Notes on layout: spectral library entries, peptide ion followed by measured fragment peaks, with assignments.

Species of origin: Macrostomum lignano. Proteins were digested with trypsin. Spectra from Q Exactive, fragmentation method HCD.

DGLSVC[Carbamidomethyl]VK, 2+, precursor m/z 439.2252
101.071 22
102.055 16
110.072 19
115.021 27
115.087 21
116.017 14
120.081 75
127.050 145
127.087 221
129.102 204 y1-H2O
130.065 14
130.086 144 y1-NH3
133.043 292 imm(C(cam))
136.076 113
141.102 46
143.118 204 int. GL-CO
145.061 218 a2
147.113 253 y1
155.045 22 b2-H2O
155.118 15
156.029 23
158.092 19
159.091 16
159.113 115 int. SV-CO
160.043 46
169.097 48 int. SV-H2O
169.133 18
171.113 50 int. GL
173.056 287 b2
173.128 190 int. LS-CO
175.119 105
176.020 33
178.053 102
181.097 16
183.113 18 int. LS-H2O
183.149 16
185.165 15
187.108 124 int. SV
187.144 18
193.097 16
194.030 15
196.108 27
196.991 14
201.015 15
201.123 101 int. LS
204.134 26
210.025 34
212.041 15
214.118 45
218.150 14
223.107 36
228.170 35 y2-H2O
232.111 206 int. VC[Carbamidomethyl]-CO
240.134 218
241.118 18
242.113 24
246.181 245 y2
251.102 20
256.129 161
258.144 119 a3
260.106 201 int. VC[Carbamidomethyl]
268.129 41 b3-H2O
268.165 34
282.181 17
286.139 79 b3
315.202 17
319.142 22
322.187 72
327.202 29
329.127 19 int. SVC[Carbamidomethyl]-H2O
337.150 17
347.138 418 int. SVC[Carbamidomethyl]
348.187 18
355.162 63 b4-H2O
355.197 133
359.174 22 int. VC[Carbamidomethyl]V
372.707 24 y7-H2O(2+)
373.170 22 b4
388.202 25 y3-H2O
389.184 30 y3-NH3
406.211 533 y3
408.224 19
418.211 23
446.206 46 int. SVC[Carbamidomethyl]V
462.274 16
505.280 243 y4
555.360 20
557.365 17
574.301 18 y5-H2O
576.299 19
577.300 27
592.312 999 y5
602.296 23
634.337 30
635.341 58
676.369 29
705.396 88 y6
722.371 20
762.417 23 y7
772.401 20
ID confidence: 0.99

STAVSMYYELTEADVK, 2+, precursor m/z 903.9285
101.072 21
104.053 43 imm(M)
110.072 45
116.071 46
120.081 82
129.102 79 y1-H2O
130.050 18
130.065 47
130.087 52 y1-NH3
136.076 218 imm(Y)
143.082 59
143.118 131 int. AV-CO
147.113 103 y1
159.092 241
161.092 42 a2
169.134 20
171.077 470 b2-H2O
171.113 45 int. AV
173.092 21 int. TA
175.119 86
178.053 40
186.087 57
187.108 81 int. VS
189.087 100 b2
191.085 21 int. SM-CO
197.093 82
197.129 49 int. LT-H2O
210.026 41
215.103 18 int. DV
215.139 45 int. LT
216.098 48
219.080 49 int. SM
226.118 41
228.135 48
231.097 23 int. TE
240.135 53 int. AVS-H2O
242.114 999 b3-H2O
246.181 167 y2
258.145 70 int. AVS
260.108 29
260.124 424 b3
272.160 19 int. TAV
293.113 66 int. YE
295.112 21 int. MY
298.140 25
299.140 39 int. YY-CO
300.138 19
302.135 51 int. TEA
303.370 33
311.136 17
313.188 19
326.171 20
327.134 39 int. YY
329.146 87
331.198 123 a4
341.110 19
341.183 46 b4-H2O
347.157 39
359.194 98 b4
361.209 87 y3
371.138 46
382.142 52 int. SMY
389.148 19
393.250 18
397.208 40
406.197 59 int. YEL
410.203 41
417.162 45 int. TEAD
428.214 64 b5-H2O
432.245 149 y4
436.219 23
442.175 114
446.226 17 b5
456.178 54 int. YYE
458.169 20
460.187 79
477.234 22
478.198 17
489.232 32
504.287 24
516.227 17
530.246 54
541.244 20
549.303 17
559.253 39 b6-H2O
561.290 98 y5
605.241 23
656.239 43
662.334 167 y6
674.249 21
749.250 22
775.419 124 y7
787.334 18
822.347 46
870.367 19
1067.526 237 y9
1230.590 200 y10
1361.637 95 y11
1448.660 203 y12
1555.714 21
ID confidence: 0.99

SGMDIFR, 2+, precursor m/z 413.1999
104.053 881 imm(M)
104.108 97
110.072 38
112.087 11 imm(R-NH3)
113.071 159
115.087 23
116.071 19
117.066 260 a2
120.081 197 imm(F)
129.103 68
130.065 19
130.086 10
136.076 131
145.061 239 b2
147.077 19
147.113 30
158.093 74 y1-NH3
159.092 74
161.075 89 int. GM-CO
170.060 26
175.119 350 y1
183.113 20
183.149 30
184.074 110
185.129 18
189.069 44 int. GM
190.098 59
199.108 17
201.070 24
201.124 110 int. DI-CO
210.735 39
210.749 75
210.758 27
210.766 13
211.144 20
219.080 31 int. MD-CO
219.149 15
227.103 16
229.119 36 int. DI
231.080 20
233.165 25 int. IF-CO
247.075 91 int. MD
258.091 30 b3-H2O
261.160 20 int. IF
262.156 18
276.101 29 b3
304.096 48 int. GMD
305.161 189 y2-NH3
317.172 19
322.187 250 y2
324.229 10
331.186 46
356.188 18
360.159 28 int. MDI
391.128 43 b4
395.201 11
418.245 23 y3-NH3
435.272 560 y3
532.287 21 y4-H2O
533.273 43 y4-NH3
550.299 999 y4
551.296 32
560.283 21
564.316 45
614.311 29
661.367 33
681.340 289 y5
738.361 263 y6
ID confidence: 0.99

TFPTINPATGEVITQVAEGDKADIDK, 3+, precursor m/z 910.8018
101.072 150 imm(Q)
110.072 48
120.081 257 imm(F)
129.103 94 y1-H2O
130.086 80 y1-NH3
136.076 45
141.102 24 int. PA-CO
147.113 130 y1
156.077 26
159.092 21
167.082 21
169.098 60 int. PA
171.113 254 int. VA
175.120 59
176.107 46
177.103 63
178.053 52
181.097 413 int. PT-H2O
185.165 23
187.145 86 int. TI-CO
195.077 23
197.129 58 int. TI-H2O
199.108 411 int. PT
200.140 27 int. KA
210.025 22
212.104 165 int. NP
215.140 62 int. TI
221.129 999 a2
228.135 66 int. IN
230.114 106 int. TQ
235.120 50
242.151 22
249.124 242 b2
253.130 64
260.124 24
262.140 152 y2
263.103 22
266.114 24
270.145 79 int. PAT
283.142 58 int. NPA
284.197 21
288.119 57 int. TGE
294.181 232 int. PTI-H2O
295.140 48
312.192 116 int. PTI
313.151 21
325.187 25 int. INP
329.182 55 int. TIN
339.166 40
345.214 21
346.176 24 b3
375.224 96 y3
384.188 47 int. NPAT
398.240 63
408.225 57
409.209 27
410.204 26
426.235 388 int. PTIN
429.215 54 b4-H2O
432.257 21
438.199 22
456.209 135 int. PATGE
490.251 70 y4
524.287 21
527.284 46
537.269 27
542.298 45 b5-H2O
547.299 22
555.279 163 int. PATGEV
561.288 116 y5
570.252 73
594.326 45 int. PTINPA
597.824 21
600.298 23
650.351 47
668.362 91
669.320 74
689.385 164 y6
703.344 54
748.533 54
800.377 47
804.413 22 y7
861.432 167 y8
881.439 116
944.980 42 y18(2+)
980.509 139
990.477 90 y9
1029.026 147 y20(2+)
1061.512 307 y10
1086.044 70 y21(2+)
1093.590 22
1142.575 25
1160.579 149 y11
1241.635 23 y24(2+)
1271.613 45 y12-NH3
1288.638 65 y12
1389.690 160 y13
1502.770 82 y14
1601.827 45 y15
1787.897 25 y17
ID confidence: 0.99